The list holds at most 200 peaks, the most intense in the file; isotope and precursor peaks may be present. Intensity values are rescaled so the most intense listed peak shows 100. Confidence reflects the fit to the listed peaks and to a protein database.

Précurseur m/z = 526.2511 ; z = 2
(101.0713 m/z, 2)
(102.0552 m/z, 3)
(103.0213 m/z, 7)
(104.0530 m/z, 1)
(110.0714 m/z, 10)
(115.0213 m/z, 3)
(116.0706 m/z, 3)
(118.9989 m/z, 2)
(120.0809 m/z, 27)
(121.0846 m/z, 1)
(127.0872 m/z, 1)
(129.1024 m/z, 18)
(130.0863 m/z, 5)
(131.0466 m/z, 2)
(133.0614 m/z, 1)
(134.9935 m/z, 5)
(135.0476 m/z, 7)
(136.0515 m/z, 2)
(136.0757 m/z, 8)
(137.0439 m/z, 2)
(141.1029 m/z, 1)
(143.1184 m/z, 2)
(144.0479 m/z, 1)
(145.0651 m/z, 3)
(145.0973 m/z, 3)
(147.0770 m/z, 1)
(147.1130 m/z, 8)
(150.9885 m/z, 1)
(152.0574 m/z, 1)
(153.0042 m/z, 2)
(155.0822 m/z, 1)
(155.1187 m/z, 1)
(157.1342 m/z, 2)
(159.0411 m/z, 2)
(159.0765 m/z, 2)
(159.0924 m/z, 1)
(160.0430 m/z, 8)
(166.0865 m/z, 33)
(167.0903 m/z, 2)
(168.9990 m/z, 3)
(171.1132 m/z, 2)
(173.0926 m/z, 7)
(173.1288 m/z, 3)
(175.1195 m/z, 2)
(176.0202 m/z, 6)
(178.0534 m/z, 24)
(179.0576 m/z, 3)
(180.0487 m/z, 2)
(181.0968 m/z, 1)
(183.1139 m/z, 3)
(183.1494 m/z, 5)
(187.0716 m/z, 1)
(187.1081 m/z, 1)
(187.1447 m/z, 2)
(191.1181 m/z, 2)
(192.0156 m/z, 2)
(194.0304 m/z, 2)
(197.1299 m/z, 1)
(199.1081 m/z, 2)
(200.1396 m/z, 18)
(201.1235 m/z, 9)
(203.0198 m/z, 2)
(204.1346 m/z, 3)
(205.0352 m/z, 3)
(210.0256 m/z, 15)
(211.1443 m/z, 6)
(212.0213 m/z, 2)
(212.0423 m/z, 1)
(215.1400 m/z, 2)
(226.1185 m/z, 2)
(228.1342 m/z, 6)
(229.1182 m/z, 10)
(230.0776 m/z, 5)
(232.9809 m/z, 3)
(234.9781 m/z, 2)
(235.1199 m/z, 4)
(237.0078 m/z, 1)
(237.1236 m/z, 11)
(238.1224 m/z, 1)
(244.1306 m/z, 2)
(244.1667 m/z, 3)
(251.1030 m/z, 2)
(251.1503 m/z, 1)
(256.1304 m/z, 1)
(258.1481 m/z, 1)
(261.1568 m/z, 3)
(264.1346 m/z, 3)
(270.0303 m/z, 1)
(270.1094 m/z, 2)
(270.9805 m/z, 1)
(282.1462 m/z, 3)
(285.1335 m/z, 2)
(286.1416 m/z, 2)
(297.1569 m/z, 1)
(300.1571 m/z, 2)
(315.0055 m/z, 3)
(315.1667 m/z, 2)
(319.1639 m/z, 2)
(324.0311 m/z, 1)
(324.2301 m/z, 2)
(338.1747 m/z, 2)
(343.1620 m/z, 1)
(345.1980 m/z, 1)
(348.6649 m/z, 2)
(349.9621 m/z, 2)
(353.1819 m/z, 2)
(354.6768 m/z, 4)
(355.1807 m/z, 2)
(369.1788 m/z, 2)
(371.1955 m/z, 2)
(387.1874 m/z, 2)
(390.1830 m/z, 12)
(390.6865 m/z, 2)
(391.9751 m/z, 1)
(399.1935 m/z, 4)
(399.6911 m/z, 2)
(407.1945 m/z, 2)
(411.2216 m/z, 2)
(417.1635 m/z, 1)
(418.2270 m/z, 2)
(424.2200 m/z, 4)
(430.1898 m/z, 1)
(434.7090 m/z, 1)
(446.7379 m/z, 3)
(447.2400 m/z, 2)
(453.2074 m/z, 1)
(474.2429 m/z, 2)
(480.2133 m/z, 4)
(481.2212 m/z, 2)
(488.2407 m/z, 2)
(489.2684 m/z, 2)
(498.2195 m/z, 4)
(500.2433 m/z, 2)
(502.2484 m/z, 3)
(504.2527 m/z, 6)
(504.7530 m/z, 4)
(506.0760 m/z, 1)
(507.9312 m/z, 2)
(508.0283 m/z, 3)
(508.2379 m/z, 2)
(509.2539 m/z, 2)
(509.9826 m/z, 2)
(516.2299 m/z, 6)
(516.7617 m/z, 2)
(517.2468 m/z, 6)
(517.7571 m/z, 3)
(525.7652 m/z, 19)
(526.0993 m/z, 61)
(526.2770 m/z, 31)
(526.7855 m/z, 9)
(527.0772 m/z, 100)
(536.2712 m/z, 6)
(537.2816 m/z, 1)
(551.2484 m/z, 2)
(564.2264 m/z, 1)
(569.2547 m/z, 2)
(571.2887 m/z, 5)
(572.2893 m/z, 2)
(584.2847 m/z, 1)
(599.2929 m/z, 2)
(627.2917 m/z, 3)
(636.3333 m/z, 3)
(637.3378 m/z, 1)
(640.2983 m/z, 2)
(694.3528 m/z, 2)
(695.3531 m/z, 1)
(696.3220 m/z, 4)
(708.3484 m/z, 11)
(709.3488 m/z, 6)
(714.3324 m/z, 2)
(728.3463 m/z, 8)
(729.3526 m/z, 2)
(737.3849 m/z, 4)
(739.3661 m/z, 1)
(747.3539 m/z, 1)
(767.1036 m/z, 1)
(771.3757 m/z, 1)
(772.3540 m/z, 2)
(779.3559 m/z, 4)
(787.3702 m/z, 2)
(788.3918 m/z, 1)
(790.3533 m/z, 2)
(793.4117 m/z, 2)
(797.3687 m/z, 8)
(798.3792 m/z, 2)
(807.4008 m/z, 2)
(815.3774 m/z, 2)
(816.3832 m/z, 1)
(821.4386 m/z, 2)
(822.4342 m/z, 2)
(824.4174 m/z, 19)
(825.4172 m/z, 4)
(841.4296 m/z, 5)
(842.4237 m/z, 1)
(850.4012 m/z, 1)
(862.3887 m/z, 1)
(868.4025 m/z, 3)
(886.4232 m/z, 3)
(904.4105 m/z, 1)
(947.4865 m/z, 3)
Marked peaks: 166.09 -> y1, 237.12 -> y2, 338.17 -> y3, 536.27 -> y5, 229.12 -> b2, 286.14 -> b3, 387.19 -> b4, 516.23 -> b5, 714.33 -> b7, 815.38 -> b8, 886.42 -> b9, 369.18 -> b4-H2O, 498.22 -> b5-H2O, 696.32 -> b7-H2O, 797.37 -> b8-H2O, 868.40 -> b9-H2O, 201.12 -> a2, 258.15 -> a3, 517.25 -> precursor-H2O++, 282.15 -> int(PTT-H2O), 300.16 -> int(PTT), 371.20 -> int(PTTA), 417.16 -> int(EGTE), 102.06 -> E immonium, 120.08 -> F immonium, 121.08 -> F immonium isotope, 167.09 -> y1 isotope, 798.38 -> b8-H2O isotope, 816.38 -> b8 isotope
Matches: {"VEGTEPTTAF": 0.98}
Elemental formula: C46H70N10O18; Calculated mass: 1050.4870 Da; Intensity explained: 18%; Bond coverage: 7 of 9; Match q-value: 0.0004; From protein: Nucleolin (NCL, P19338); Taxon: Homo sapiens; Observed mass: 1050.488 Da

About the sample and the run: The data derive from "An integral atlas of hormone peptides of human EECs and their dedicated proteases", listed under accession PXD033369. Sample origin: Homo sapiens. Experimental condition: genotype: wild type. The protease here was trypsin. Instrument = Orbitrap Exploris 480.